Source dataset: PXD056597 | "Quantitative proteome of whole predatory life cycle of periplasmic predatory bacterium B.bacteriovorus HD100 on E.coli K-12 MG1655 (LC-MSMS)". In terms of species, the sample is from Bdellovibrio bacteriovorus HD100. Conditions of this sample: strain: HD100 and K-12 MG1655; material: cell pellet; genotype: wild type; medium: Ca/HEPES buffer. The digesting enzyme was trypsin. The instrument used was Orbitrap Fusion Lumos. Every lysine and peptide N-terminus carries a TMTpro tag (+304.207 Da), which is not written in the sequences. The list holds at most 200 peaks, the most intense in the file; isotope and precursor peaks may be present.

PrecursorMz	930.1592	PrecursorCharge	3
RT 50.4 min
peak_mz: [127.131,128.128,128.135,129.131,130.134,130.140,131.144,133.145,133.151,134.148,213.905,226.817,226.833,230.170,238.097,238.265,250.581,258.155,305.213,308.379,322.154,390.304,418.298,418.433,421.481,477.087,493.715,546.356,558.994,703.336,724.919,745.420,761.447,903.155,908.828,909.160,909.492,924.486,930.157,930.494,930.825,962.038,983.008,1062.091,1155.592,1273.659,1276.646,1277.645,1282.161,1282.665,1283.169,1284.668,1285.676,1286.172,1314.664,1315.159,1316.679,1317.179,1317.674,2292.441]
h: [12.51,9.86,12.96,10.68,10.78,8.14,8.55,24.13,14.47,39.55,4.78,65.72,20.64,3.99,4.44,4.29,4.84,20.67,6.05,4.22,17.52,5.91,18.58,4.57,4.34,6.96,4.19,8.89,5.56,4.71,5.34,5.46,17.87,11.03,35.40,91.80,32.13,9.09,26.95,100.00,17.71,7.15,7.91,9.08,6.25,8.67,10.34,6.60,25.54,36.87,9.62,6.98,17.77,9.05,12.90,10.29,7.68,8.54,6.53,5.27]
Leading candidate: IQSQPSSEDKTIVTQTDM(ox)R
Reliability: highly likely, 90%
Mods: oxidation on M18
Theoretical neutral mass: 2787.4570 Da
Precursor error: -0.4 ppm
Intensity explained: 49%
Source protein: Pkn protein (pkn, Q6MIK7)
Protein positions: 324-342
Neutral mass: 2787.456 Da
Residues the ladder does not order: S3-Q4, P5-I12, V13-T14, Q15-D17, M18-R19
Peak identities: 322.154 is y_2, 418.298 is b_1, 546.356 is b_2, 761.447 is b_4, 962.038 is b_12++, 1062.091 is b_14++, 258.155 is y_2-CH4SO, 703.336 is y_6-CH4SO, 390.304 is a_1, 908.828 is p-CH4SO+++, 924.486 is p-NH3+++, 930.157 is p+++, 305.213 is intact tag, 127.131 is reporter ion, 128.128 is reporter ion, 128.135 is reporter ion, 129.131 is reporter ion, 130.134 is reporter ion, 130.140 is reporter ion, 131.144 is reporter ion, 133.145 is reporter ion, 133.151 is reporter ion, 134.148 is reporter ion, 909.160 is p-CH4SO+++ isotope, 909.492 is p-CH4SO+++ 2nd isotope